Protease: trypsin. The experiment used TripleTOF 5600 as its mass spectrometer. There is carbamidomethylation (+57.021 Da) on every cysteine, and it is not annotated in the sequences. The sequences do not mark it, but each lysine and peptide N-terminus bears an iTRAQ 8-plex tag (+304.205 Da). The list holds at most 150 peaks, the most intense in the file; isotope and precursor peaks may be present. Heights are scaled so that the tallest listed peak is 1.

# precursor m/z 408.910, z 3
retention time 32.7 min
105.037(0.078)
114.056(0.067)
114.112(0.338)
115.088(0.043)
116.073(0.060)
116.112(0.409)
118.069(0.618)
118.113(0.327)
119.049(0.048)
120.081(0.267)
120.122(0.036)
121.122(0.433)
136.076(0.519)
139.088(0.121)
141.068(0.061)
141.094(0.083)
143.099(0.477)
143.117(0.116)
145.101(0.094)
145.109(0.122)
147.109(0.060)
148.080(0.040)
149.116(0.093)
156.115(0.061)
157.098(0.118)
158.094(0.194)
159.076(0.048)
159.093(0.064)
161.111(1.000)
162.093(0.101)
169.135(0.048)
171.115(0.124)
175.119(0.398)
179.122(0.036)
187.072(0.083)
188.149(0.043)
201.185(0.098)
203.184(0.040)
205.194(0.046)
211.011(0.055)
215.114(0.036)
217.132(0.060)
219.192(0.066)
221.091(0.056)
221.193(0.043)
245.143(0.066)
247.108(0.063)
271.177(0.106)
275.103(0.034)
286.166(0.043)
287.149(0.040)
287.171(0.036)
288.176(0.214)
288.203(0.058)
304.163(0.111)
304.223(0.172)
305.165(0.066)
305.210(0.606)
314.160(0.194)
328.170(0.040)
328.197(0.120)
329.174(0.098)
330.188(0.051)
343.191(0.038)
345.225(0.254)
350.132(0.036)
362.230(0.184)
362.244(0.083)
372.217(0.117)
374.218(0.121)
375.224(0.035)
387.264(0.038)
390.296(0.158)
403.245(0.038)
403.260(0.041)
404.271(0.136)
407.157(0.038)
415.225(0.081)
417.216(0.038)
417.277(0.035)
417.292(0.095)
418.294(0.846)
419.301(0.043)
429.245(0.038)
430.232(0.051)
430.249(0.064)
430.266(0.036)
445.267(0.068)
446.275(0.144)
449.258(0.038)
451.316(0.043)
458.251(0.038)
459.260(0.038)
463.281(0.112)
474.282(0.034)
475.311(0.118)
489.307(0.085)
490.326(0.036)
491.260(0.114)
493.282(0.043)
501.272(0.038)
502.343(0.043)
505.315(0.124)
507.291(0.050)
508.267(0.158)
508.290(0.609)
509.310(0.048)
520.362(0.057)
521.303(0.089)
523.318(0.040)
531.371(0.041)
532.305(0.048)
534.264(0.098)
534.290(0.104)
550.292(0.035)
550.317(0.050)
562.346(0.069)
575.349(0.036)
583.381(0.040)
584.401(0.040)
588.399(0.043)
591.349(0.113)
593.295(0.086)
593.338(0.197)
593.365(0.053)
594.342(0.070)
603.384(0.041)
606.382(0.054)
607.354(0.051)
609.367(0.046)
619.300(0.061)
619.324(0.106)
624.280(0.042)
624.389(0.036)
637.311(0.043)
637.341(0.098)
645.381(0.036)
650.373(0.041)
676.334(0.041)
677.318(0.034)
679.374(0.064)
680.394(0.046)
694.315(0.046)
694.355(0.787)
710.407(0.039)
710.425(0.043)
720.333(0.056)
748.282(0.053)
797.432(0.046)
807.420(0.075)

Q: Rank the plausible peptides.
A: LIGEYGLR [0.99]

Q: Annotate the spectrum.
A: y1 175.119, y2 288.203, y3 345.225, y4 508.290, y5 637.341, y6 694.355, y7 807.420, b1 418.294, b2 531.371, b3 588.399, y1-NH3 158.094, y2-NH3 271.177, y3-NH3 328.197, y4-NH3 491.260, y5-H2O 619.324, y6-H2O 676.334, y6-NH3 677.318, a1 390.296, precursor-NH3 3+ 403.245, int(GEYG) 407.157, Imm-Y 136.076, tag ion 305.210, reporter 114.112, reporter 116.112, reporter 118.113, reporter 120.122, reporter 121.122, b1 M+1 419.301

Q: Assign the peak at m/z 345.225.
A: Peak at m/z 345.225, assigned y3: the last 3 residues (GLR), charge 1+.